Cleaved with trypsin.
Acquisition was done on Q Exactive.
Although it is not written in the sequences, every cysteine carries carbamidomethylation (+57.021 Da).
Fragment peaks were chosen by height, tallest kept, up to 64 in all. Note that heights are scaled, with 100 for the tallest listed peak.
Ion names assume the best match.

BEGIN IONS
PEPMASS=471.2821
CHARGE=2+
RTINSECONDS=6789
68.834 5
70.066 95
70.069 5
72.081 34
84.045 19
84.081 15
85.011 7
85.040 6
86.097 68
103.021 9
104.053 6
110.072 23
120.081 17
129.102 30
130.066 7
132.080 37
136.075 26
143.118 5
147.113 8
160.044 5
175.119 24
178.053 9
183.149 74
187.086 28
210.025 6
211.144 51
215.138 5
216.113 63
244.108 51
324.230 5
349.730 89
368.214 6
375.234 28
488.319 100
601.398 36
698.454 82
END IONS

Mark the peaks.
y1 175.119, y3 375.234, y4 488.319, y5 601.398, y6 698.454, y6^2 349.730, b2 244.108, a2 216.113, internal-PI-CO 183.149, internal-PI 211.144, internal-PII 324.230, imm(P) 70.066, imm(L/I) 86.097

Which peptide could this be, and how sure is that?
GWPIISLR (high, 99%)

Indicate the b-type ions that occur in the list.
b2.